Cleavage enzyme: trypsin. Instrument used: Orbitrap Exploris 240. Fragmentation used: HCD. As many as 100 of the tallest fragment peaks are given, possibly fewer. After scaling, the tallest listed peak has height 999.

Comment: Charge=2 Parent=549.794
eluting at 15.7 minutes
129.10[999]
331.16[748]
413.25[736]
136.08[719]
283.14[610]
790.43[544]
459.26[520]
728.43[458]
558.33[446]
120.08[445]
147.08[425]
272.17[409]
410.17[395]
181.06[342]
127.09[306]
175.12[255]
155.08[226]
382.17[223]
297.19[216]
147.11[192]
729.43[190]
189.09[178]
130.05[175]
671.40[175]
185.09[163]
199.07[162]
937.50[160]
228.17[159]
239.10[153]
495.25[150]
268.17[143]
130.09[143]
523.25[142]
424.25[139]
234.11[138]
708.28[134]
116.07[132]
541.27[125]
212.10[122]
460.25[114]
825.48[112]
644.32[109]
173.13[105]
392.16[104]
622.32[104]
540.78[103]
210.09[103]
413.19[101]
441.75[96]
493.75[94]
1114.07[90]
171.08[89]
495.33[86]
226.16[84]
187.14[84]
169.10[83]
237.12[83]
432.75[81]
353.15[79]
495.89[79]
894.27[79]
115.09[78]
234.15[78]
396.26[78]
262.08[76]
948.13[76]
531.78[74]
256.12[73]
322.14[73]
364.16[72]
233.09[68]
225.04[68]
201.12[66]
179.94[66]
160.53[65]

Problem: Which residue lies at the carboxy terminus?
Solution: It is glutamine (Q).

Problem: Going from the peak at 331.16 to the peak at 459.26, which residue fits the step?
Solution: The gap equals 128.10 and corresponds to lysine (K), which has a residue mass of 128.09.

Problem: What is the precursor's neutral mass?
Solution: 1097.573 Da, found by subtracting 1.00728 from the m/z and multiplying the difference by 2.

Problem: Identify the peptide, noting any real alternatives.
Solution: ESGPGLVKPSQ
Certainty: near certain
Alternatives: nothing close

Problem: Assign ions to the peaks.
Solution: 147.08 y1, 234.11 y2, 331.16 y3, 459.26 y4, 558.33 y5, 671.40 y6, 728.43 y7, 825.48 y8, 413.25 y8^2+, 441.75 y9^2+, 541.27 b6, 130.05 y1-17, 432.75 y9-18^2+, 199.07 b2-18, 353.15 b4-18, 410.17 b5-18, 523.25 b6-18, 622.32 b7-18, 189.09 a2, 540.78 parent-18^2+, 212.10 internal-GPG, 268.17 internal-PGL

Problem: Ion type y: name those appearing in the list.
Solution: y1, y2, y3, y4, y5, y6, y7, y8 and y9.

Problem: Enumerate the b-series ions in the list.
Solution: b6.